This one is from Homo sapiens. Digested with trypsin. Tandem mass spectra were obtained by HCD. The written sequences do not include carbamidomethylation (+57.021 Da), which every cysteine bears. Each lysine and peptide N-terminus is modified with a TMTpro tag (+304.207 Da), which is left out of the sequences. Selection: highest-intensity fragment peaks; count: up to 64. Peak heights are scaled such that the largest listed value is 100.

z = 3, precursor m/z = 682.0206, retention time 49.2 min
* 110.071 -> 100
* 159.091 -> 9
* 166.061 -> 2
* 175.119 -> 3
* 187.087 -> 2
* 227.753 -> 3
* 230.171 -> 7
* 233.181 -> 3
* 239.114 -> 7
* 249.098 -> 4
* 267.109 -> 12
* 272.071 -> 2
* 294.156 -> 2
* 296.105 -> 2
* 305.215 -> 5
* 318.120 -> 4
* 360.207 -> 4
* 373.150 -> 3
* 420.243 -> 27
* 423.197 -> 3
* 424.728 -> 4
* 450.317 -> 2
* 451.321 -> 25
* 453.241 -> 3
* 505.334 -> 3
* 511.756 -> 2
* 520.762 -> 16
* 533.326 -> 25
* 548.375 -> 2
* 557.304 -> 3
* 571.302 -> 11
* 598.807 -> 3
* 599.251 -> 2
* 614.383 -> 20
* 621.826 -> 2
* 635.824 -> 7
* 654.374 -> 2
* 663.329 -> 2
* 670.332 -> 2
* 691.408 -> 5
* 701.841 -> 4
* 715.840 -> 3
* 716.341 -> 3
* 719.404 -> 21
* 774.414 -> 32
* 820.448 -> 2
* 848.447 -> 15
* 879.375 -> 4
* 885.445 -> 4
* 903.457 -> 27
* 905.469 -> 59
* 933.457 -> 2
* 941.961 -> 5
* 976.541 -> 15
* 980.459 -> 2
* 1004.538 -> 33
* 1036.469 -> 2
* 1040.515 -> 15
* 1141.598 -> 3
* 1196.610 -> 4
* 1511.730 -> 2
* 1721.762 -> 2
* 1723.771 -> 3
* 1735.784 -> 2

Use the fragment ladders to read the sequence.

The precursor has m/z 682.0206 and charge 3+, which gives a neutral mass of 2043.040 Da.

Reading the y ions from the C-terminus, with water plus a proton (19.018) as the start:
y1 451.321: +432.303 = K(+304.21)
y2 614.383: +163.062 = Y
y3 774.414: +160.031 = C(+57.02)
y4 903.457: +129.043 = E
y5 1040.515: +137.058 = H
y ion 1196.610: +156.095 = a gap consistent with R, or G + V
y ion 1511.730: +315.120 = a gap consistent with E + W
The whole peptide (MH+) lies 532.32 above the last y ion, matching a gap consistent with D + L/I, or E + V, or M + P, after taking off the terminal +304.21

b series read N-terminus first; origin at a proton (1.007):
b1 420.243: +419.236 = D with the terminal +304.21
b2 533.326: +113.083 = L/I
b3 719.404: +186.078 = W
b4 848.447: +129.043 = E
b5 905.469: +57.022 = G
b6 1004.538: +99.069 = V
b7 1141.598: +137.060 = H

The matching peptide is DIWEGVHECYK; 2043.038 Da is its calculated mass. Note that the steps do not separate L from I.

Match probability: 0.99
Fragment annotation: {"110.071": "imm H", "159.091": "imm W", "239.114": "internal HE-CO", "249.098": "internal HE-H2O", "267.109": "internal HE", "294.156": "internal GVH", "305.215": "tag ion", "373.150": "internal WEG", "420.243": "b1", "423.197": "internal EGVH", "451.321": "y1", "505.334": "a2", "511.756": "y5-H2O++", "520.762": "y5++", "533.326": "b2", "571.302": "b7++", "598.807": "y7++", "614.383": "y2", "635.824": "b8++", "663.329": "y8++", "691.408": "a3", "715.840": "b9++", "716.341": "b9++ M+1", "719.404": "b3", "774.414": "y3", "820.448": "a4", "848.447": "b4", "885.445": "y4-H2O", "903.457": "y4", "905.469": "b5", "976.541": "a6", "1004.538": "b6", "1040.515": "y5", "1141.598": "b7", "1196.610": "y7", "1511.730": "y9"}